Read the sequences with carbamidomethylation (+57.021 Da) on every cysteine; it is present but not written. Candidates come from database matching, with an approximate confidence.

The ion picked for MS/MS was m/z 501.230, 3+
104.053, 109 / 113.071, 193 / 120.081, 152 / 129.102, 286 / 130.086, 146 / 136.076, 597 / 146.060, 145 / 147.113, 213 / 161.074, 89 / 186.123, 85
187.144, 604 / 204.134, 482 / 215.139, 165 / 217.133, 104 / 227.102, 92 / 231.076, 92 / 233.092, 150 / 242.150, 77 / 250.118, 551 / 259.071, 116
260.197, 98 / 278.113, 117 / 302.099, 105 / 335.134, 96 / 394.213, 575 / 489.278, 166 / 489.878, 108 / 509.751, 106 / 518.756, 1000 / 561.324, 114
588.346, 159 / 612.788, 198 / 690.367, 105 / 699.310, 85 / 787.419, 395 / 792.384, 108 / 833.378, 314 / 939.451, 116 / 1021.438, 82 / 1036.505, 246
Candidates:
#1 NYGMPFSRTEDGK (prob. 0.99)
Mods: none; Elemental formula: C64H96N18O22S; Calculated monoisotopic mass: 1500.6667 Da; Bond coverage: 7 of 12; From protein: Succinate dehydrogenase [ubiquinone] flavoprotein subunit, mitochondrial (SDHA, P31040); Protein positions: 155-167; Organism: Homo sapiens
Labelled peaks: {"147.113": "y(1)", "204.134": "y(2)", "792.384": "y(7)", "939.451": "y(8)", "1036.505": "y(9)", "518.756": "y(9)++", "612.788": "y(11)++", "278.113": "b(2)", "335.134": "b(3)", "129.102": "y(1)-H2O", "130.086": "y(1)-NH3", "186.123": "y(2)-H2O", "509.751": "y(9)-H2O++", "250.118": "a(2)", "302.099": "int(EDG)", "104.053": "immonium M", "120.081": "immonium F", "136.076": "immonium Y"}

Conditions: Sample source (organism): Homo sapiens. Recorded for this sample: method: Q Exactive, LC-MS/MS. Precursor fragmentation: HCD.